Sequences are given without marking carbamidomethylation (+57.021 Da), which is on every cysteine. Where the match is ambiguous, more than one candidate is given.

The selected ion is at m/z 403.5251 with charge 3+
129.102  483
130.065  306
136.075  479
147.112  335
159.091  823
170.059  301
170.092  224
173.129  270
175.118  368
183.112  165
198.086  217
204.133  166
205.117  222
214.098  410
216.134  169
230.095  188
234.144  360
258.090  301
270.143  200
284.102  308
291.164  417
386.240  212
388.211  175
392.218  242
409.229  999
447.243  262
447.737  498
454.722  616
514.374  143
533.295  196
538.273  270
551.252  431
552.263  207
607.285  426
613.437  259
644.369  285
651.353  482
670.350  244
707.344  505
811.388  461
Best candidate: WNPCLEPHR [0.99]
Modifications: only the fixed ones
Molecular formula: C53H77N17O14S
Share of listed intensity explained: 33%
Protein's organism: Homo sapiens
Measured neutral mass: 1207.553 Da
Order not fixed by the main ion series: W1-N2, P7-H8
What each peak is:
129.102  483 ?
130.065  306 ?
136.075  479 ?
147.112  335 ?
159.091  823 imm(W)
170.059  301 ?
170.092  224 ?
173.129  270 ?
175.118  368 y1
183.112  165 ?
198.086  217 ?
204.133  166 ?
205.117  222 y3^2
214.098  410 ?
216.134  169 ?
230.095  188 ?
234.144  360 ?
258.090  301 ?
270.143  200 ?
284.102  308 b2-17
291.164  417 ?
386.240  212 ?
388.211  175 ?
392.218  242 ?
409.229  999 y3
447.243  262 ?
447.737  498 ?
454.722  616 y7^2
514.374  143 ?
533.295  196 ?
538.273  270 y4
551.252  431 ?
552.263  207 ?
607.285  426 ?
613.437  259 ?
644.369  285 ?
651.353  482 y5
670.350  244 ?
707.344  505 ?
811.388  461 y6

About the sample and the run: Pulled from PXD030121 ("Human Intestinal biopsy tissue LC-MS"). The origin of the sample is Homo sapiens. Sample conditions: material: colon biopsy tissue; clinical group: severe ulcerative colitis; treatment: none (no infliximab history). Digestion enzyme: trypsin. The spectra come from Orbitrap Exploris 480, and fragmentation was by HCD.